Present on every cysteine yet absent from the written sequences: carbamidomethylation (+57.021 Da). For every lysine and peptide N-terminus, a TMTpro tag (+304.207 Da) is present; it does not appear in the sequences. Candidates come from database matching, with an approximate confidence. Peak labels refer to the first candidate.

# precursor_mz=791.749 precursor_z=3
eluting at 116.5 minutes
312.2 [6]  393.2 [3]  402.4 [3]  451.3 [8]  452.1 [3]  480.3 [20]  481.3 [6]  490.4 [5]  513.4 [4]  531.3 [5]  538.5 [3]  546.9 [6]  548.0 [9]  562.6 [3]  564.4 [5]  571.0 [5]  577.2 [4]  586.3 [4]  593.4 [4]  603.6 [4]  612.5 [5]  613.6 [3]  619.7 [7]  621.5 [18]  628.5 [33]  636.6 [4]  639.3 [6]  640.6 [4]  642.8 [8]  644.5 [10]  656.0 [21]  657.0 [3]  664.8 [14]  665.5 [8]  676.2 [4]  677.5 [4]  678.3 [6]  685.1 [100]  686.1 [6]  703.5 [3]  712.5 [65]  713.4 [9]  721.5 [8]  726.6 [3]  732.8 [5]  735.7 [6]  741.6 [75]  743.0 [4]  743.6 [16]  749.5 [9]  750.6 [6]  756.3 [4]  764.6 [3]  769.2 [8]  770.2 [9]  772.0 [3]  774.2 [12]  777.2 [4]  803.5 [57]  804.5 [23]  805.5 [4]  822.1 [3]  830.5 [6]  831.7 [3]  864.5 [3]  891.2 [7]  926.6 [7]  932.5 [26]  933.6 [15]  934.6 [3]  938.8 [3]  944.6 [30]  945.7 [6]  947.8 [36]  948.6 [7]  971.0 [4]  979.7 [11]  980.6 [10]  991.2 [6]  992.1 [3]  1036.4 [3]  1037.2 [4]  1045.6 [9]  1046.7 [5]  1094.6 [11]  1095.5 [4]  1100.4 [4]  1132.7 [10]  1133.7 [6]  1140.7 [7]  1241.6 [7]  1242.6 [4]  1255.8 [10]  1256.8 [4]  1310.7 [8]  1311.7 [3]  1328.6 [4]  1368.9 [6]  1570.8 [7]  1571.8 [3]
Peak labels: 393.2 [y3], 480.3 [y4], 481.3 [y4 M+1], 548.0 [b7 2+], 593.4 [y5], 621.5 [b8 2+], 656.0 [b9-H2O 2+], 664.8 [b9 2+], 712.5 [b10-H2O 2+], 721.5 [b10 2+ or a4], 749.5 [b4], 803.5 [y7], 804.5 [y7 M+1], 864.5 [b5], 932.5 [y8], 933.6 [y8 M+1], 947.8 [b14 2+], 1045.6 [y9], 1046.7 [y9 M+1], 1094.6 [b7], 1095.5 [b7 M+1], 1132.7 [y10], 1133.7 [y10 M+1], 1241.6 [b8], 1242.6 [b8 M+1], 1310.7 [b9-H2O], 1311.7 [b9-H2O M+1], 1328.6 [b9], 1570.8 [b11], 1571.8 [b11 M+1]
Plausible peptides:
1. MSLIDDDFSLEPLISAFR - confident, 99%
Mods: only the fixed ones | Elemental formula: C101[13C]7H170N22[15N]2O33S | Residues the ladder does not order: M1-I4, P12-L13, A16-R18

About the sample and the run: The specimen is from Homo sapiens. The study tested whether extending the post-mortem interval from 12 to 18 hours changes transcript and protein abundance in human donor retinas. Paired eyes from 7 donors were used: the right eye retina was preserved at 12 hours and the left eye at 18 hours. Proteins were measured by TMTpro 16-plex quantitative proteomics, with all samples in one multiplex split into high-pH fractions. Recorded for this sample: material: retina (macular punch inferior to fovea); mixed in multiplex: post-mortem interval 12 h and 18 h, 7 donors; fraction: high pH fraction 32% acetonitrile. Digested with trypsin. For these measurements the instrument was Orbitrap Eclipse and fragmentation was done by CID. The fragment scans are low resolution (about ±0.5 m/z).